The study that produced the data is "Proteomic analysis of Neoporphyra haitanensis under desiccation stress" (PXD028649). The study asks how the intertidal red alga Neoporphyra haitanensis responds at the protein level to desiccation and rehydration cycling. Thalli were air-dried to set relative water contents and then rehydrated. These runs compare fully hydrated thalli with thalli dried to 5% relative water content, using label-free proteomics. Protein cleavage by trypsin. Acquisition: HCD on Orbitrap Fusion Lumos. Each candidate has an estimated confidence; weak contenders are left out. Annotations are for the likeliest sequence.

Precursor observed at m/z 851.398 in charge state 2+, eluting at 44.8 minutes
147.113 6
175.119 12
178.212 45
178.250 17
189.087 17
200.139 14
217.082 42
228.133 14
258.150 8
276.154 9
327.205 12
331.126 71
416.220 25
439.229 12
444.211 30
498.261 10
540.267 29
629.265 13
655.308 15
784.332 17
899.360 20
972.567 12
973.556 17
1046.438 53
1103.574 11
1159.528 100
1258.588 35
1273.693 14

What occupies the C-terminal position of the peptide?
Lysine, symbol K.

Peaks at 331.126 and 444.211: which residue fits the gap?
Difference 113.085, in line with leucine or isoleucine (L/I) (residue mass 113.084).

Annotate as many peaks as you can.
147.11 is y1; 189.09 is a2; 200.14 is internal NL-CO; 217.08 is b2; 228.13 is internal NL; 258.15 is y2-H2O; 276.15 is y2; 327.21 is internal NLV; 331.13 is b3; 444.21 is b4; 540.27 is y4; 784.33 is y6; 899.36 is y7; 1046.44 is y8; 1159.53 is y9; 1258.59 is y10

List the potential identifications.
SENLVLFDEDTYEK
Assignment confidence: 99%